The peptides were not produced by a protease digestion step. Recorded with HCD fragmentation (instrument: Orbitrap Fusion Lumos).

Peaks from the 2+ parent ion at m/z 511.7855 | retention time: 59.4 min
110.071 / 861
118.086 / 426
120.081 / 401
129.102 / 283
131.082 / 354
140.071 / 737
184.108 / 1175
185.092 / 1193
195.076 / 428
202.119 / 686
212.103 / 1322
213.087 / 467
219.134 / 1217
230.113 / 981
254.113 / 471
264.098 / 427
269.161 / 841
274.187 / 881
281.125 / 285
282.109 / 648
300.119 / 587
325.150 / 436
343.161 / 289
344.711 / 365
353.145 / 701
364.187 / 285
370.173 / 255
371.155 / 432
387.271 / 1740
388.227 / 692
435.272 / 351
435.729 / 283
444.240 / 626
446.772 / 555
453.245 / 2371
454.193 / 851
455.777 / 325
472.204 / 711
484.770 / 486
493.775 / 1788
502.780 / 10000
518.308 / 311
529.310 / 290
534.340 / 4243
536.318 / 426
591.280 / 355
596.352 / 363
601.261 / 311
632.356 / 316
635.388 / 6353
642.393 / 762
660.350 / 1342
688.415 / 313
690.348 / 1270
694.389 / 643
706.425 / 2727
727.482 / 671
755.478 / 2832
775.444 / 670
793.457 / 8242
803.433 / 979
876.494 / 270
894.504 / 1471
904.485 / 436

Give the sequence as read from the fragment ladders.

The precursor at m/z 511.7855 with charge 2+ has a neutral mass of 1021.556 Da.

From the C-terminus, the y series, with water plus one proton (19.018) as its origin:
y1 118.086: +99.068 = V
y2 274.187: +156.101 = R
y3 387.271: +113.084 = L/I
y4 534.340: +147.069 = F
y5 635.388: +101.048 = T
y6 706.425: +71.037 = A
y7 793.457: +87.032 = S
y8 894.504: +101.047 = T
Last y ion to whole peptide (MH+): 128.06 = Q

Matched peptide: QTSATFLRV. Calculated mass: 1021.556 Da. The ladders do not distinguish L from I.

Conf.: near certain, 99%
Explained peaks:
m/z 118.086: y1
m/z 120.081: imm. F
m/z 202.119: a2
m/z 212.103: b2-H2O
m/z 213.087: b2-NH3
m/z 230.113: b2
m/z 274.187: y2
m/z 300.119: b3-NH3
m/z 344.711: y6-H2O²⁺
m/z 370.173: b4-H2O
m/z 371.155: b4-NH3
m/z 387.271: y3
m/z 388.227: y7-H2O²⁺
m/z 444.240: b8-H2O²⁺
m/z 453.245: b8²⁺
m/z 472.204: b5-NH3
m/z 502.780: p-H2O²⁺
m/z 518.308: int TFLR
m/z 534.340: y4
m/z 635.388: y5
m/z 688.415: y6-H2O
m/z 706.425: y6
m/z 775.444: y7-H2O
m/z 793.457: y7
m/z 876.494: y8-H2O
m/z 894.504: y8